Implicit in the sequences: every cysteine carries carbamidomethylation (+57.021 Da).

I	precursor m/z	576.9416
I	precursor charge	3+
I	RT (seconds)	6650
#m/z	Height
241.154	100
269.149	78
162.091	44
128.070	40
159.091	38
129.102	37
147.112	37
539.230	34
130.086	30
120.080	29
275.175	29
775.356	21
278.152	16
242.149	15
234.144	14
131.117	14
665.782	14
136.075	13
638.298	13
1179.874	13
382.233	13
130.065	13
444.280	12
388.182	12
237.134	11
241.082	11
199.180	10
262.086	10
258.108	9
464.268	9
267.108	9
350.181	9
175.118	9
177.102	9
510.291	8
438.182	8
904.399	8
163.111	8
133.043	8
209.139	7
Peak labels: {"241.15": "a2", "269.15": "b2", "159.09": "immonium W", "129.10": "y1-H2O", "147.11": "y1", "539.23": "y4", "130.09": "y1-NH3", "775.36": "y6", "278.15": "y2", "242.15": "int LQ", "665.78": "y10-NH3^2", "638.30": "y5", "382.23": "b3", "388.18": "y6^2", "237.13": "int HV", "262.09": "int TC", "258.11": "int QE", "267.11": "int EH", "510.29": "b4", "438.18": "y3", "904.40": "y7", "133.04": "immonium C(cam)", "209.14": "int HV-CO"}
Possible peptides:
  [+26.0157]-IELQEWEHVTCMK: highly likely
Modifications: an acetaldehyde adduct on the N-terminus | Calculated mass: 1727.8011 Da | Precursor error: +1.1 ppm | Matched intensity: 65% | Cleavages seen: 10 of 12 | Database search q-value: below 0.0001 | From protein: Cleavage and polyadenylation specificity factor subunit 1 (CPSF1, Q10570) | Species: Homo sapiens | Neutral mass: 1727.803 Da

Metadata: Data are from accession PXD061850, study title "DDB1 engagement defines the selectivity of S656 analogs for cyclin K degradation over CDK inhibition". Source species: Homo sapiens. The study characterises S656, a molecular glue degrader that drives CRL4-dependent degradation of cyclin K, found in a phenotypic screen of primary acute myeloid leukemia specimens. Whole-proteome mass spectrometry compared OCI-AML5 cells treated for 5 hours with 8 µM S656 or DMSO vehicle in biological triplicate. The sample: strain: OCI-AML5; material: cells. Proteins were cut into peptides with trypsin. Recorded with HCD fragmentation (instrument: Q Exactive HF).